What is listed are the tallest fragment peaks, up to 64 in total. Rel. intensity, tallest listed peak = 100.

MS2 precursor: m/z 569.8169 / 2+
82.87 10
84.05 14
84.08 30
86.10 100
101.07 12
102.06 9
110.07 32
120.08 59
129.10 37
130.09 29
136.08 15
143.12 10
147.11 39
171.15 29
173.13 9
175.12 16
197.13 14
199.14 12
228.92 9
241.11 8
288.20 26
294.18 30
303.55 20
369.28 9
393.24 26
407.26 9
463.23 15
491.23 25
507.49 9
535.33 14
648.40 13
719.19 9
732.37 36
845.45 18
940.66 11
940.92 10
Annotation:
y1 +K: 147.11
y2 +F: 294.18
y3 +L: 407.26
y4 +Q: 535.33
y5 +L: 648.40
y6²⁺ +H: 393.24
b4: 491.23
b6 +LQ: 732.37
b7 +L: 845.45
y1-H2O: 129.10
y1-NH3: 130.09
a1: 84.05
a2: 197.13
a4: 463.23
imm. K-NH3: 84.08
imm. L/I: 86.10
imm. Q: 101.07
imm. E: 102.06
imm. H: 110.07
imm. F: 120.08
Candidates: {"[-17.0265]-QLEHLQLFK": "99%"}
Monoisotopic mass: 1137.6182 Da
Bonds covered: 6 of 8
Species: Bos taurus
Precursor neutral mass: 1137.619 Da
Order not fixed by the main ion series: Q1-E3

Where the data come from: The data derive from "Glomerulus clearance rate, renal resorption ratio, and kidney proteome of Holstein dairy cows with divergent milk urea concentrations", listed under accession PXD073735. This one is from Bos taurus. Conditions of this sample: strain: German Holstein; material: kidney cortex and medulla; medium: total mixed ration, 15% crude protein. Proteolysis was carried out with trypsin. Measured on Q Exactive HF.